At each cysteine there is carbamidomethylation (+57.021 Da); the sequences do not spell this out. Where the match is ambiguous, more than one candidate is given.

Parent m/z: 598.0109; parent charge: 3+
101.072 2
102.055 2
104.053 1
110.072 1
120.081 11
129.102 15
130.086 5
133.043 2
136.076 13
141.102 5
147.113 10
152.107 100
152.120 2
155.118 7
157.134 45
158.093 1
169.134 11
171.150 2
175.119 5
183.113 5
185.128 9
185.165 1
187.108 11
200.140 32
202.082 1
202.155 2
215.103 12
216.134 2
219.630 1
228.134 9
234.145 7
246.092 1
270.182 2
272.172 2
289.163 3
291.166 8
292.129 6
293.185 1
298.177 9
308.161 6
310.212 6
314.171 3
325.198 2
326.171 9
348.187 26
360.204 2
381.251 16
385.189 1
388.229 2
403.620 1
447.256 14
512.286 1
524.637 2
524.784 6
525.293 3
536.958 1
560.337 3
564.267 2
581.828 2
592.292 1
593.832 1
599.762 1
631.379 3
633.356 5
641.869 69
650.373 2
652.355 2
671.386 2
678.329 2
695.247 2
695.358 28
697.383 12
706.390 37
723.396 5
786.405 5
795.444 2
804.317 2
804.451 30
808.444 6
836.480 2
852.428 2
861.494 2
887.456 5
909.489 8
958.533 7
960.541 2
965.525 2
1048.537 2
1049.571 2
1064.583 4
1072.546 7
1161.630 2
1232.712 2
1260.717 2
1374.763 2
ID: ALK(+68.03)EPARPMVAIVGGSK
Estimated probability: 99%
Formula: C80H138N22O22S | Precursor mass error: +1.8 ppm | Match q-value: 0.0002 | Protein match: Phosphoglycerate kinase (pgk, Q8XD03) | Position in protein: 177-193 | Protein's organism: Escherichia coli | Order taken from the database: A1-L2, P5-R7, M9-V10
Peak labels: 641.869 (y13^2); 157.134 (a2); 706.390 (y14^2); 804.451 (y15^2); 348.187 (y4); 381.251 (b3); 129.102 (y1-H2O); 447.256 (y5); 697.383 (y14-H2O^2); 147.113 (y1); 326.171 (int. K(+68.03)E); 185.128 (b2); 298.177 (int. K(+68.03)E-CO); 291.166 (y3); 958.533 (y10); 234.145 (y2); 310.212 (int. LK(+68.03)); 308.161 (int. K(+68.03)E-H2O); 130.086 (y1-NH3); 633.356 (y13-NH3^2); 560.337 (y6); 631.379 (y7); 102.055 (immonium E); 216.134 (y2-H2O); 270.182 (int. IVG); 325.198 (int. PAR); 861.494 (y9); 795.444 (y15-H2O^2); 652.355 (int. PARPMV); 202.082 (int. GGS); 104.053 (immonium M)
Further peaks fit a co-eluting peptide: NIFGYQYTIPTHQGR, 3+, precursor 598.97. Ions: 175.119 (y1); 228.134 (b2); 695.358 (y6); 808.444 (y7); 909.489 (y8); 1072.546 (y9)

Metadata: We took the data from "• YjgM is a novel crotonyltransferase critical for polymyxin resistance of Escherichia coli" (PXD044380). Sample from Escherichia coli. Recorded for this sample: material: whole-cell protein; genotype: wild type; extract: crotonyl-lysine peptide enrichment. Peptides were generated by digestion with trypsin. The fragmentation method was HCD, and the measurements were made on Q Exactive.